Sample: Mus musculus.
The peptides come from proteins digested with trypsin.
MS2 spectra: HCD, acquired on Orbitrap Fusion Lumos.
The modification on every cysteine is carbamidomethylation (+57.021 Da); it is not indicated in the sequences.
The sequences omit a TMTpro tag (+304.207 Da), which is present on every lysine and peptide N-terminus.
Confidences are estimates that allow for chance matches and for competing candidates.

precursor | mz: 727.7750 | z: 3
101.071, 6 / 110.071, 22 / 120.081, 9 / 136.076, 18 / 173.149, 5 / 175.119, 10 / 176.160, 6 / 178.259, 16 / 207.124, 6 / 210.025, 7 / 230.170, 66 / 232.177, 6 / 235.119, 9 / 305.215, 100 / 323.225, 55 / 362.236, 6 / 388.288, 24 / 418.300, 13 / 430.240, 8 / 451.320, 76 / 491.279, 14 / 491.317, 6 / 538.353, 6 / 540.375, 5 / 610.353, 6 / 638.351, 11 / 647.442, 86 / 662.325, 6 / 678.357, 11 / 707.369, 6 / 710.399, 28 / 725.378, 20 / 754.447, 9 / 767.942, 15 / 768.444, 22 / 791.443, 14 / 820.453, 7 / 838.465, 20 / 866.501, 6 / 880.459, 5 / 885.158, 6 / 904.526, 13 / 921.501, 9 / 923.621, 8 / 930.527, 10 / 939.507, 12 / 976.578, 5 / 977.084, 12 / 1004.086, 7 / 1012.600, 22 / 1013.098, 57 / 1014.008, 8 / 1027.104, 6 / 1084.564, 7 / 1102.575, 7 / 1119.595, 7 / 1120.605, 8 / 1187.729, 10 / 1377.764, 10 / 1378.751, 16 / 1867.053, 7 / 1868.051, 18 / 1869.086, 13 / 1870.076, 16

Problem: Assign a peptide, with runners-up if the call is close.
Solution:
#1 GEFSITYKPVK, probability 99%

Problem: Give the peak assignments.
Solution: 305.22 intact tag, 647.44 y3, 451.32 y1, 768.44 b8^2 M+1, 838.47 b5, 725.38 b4, 136.08 imm Y, 767.94 b8^2, 491.28 b2, 939.51 b6, 638.35 b3, 120.08 imm F, 921.50 b6-18, 1102.58 b7, 820.45 b5-18, 1084.56 b7-18, 362.24 b1, 610.35 a3, 707.37 b4-18, 540.38 y4^2

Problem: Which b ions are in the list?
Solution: b1, b2, b3, b4, b5, b6, b7 and b8.

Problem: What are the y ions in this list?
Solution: y1, y3 and y4.